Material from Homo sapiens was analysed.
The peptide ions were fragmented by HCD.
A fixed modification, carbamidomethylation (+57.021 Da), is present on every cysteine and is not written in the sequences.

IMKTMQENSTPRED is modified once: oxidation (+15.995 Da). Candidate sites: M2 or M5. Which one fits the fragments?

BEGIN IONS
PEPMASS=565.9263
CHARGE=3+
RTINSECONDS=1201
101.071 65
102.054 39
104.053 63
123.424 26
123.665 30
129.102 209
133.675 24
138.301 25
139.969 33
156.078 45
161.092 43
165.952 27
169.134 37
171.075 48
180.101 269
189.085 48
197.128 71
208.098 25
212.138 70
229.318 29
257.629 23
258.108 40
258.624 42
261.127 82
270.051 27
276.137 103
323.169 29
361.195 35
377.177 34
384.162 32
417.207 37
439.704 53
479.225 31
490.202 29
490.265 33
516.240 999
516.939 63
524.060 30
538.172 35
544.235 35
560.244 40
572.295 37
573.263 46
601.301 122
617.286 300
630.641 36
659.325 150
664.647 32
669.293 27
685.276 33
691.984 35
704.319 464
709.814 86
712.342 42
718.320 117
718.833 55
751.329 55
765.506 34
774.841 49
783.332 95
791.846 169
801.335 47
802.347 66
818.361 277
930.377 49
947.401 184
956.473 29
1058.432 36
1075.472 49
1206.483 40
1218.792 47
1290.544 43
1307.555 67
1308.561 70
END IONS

ion(s): b2 at 261.127, y12++ at 718.320 and y11 at 1307.555 | fits: M2 | does not fit: M5. So it is M2: IM(ox)KTMQENSTPRED.

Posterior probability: 0.99
Annotation: 101.071: immonium Q | 102.054: immonium E | 104.053: immonium M | 161.092: int. ST-CO | 171.075: int. ST-H2O | 189.085: int. ST | 197.128: b2-CH4SO | 258.108: int. QE | 258.624: y4++ | 261.127: b2 | 276.137: int. M(ox)K | 439.704: b7++ | 490.265: b4 | 516.240: y4 | 560.244: prec-NH3+++ | 617.286: y5 | 704.319: y6 | 709.814: y12-NH3++ | 718.320: y12++ | 783.332: y13-NH3++ | 791.846: y13++ | 801.335: y7-NH3 | 818.361: y7 | 930.377: y8-NH3 | 947.401: y8 | 1058.432: y9-NH3 | 1075.472: y9 | 1206.483: y10 | 1290.544: y11-NH3 | 1307.555: y11 | 1308.561: y11 isotope